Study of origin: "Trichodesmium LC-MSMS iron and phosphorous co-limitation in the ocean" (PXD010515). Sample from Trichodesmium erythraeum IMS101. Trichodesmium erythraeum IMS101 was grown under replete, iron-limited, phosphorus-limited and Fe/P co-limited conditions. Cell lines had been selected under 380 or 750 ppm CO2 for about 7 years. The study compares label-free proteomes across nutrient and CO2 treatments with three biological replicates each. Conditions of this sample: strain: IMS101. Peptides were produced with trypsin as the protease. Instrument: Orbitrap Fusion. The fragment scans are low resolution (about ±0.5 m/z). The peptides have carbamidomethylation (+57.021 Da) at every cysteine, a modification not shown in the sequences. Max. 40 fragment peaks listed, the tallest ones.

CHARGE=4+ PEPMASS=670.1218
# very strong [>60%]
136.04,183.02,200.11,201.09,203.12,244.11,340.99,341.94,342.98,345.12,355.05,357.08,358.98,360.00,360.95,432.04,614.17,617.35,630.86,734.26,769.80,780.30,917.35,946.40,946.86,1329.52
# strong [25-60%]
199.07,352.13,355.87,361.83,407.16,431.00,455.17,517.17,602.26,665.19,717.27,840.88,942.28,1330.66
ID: VMNLLDTPITIHPGDKPLSVEFIK
Match confidence: 0.90
Calculated mass: 2676.4561 Da
Precursor mass error: +0.8 ppm
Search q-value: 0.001
Observed mass: 2676.458 Da
Order not shown by the fragments: V1-N3, L4-T7, P8-I9, T10-I11, H12-E21, F22-K24
Fragment matches: 203.12 -> a2, 345.12 -> b3, 407.16 -> y3, 665.19 -> y12^2 or y18^3, 734.26 -> y13^2, 840.88 -> y15^2, 946.40 -> y17^2